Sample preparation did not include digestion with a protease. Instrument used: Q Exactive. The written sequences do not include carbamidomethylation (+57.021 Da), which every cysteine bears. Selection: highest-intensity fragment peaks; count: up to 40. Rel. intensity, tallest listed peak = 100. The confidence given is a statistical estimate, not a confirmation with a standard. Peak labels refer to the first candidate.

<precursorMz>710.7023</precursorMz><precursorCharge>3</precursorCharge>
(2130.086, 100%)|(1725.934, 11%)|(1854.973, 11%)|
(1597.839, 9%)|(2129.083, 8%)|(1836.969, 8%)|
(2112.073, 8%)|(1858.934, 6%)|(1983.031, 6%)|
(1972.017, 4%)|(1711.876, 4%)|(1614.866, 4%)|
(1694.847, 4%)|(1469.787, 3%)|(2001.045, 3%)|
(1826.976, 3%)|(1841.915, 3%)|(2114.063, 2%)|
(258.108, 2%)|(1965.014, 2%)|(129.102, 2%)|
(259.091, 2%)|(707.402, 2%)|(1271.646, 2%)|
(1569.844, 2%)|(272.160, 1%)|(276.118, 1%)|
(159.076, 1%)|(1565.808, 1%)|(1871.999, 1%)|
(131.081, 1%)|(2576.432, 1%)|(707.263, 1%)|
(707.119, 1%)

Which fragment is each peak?
131.081 a2, 159.076 b2, 258.108 y2-H2O, 259.091 y2-NH3, 272.160 b3, 276.118 y2, 1271.646 b12, 1469.787 b14, 1569.844 a15, 1597.839 b15, 1694.847 y15-NH3, 1711.876 y15, 1725.934 b16, 1826.976 a17, 1836.969 b17-H2O, 1841.915 y16-NH3, 1854.973 b17, 1858.934 y16, 1965.014 b18-H2O, 1972.017 y17, 1983.031 b18, 2130.086 precursor

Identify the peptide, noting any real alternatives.
SAIFGGARPREEVVQKEQE
How sure: 0.99

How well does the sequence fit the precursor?
The m/z calculates to 710.7028, so the error is -0.7 ppm.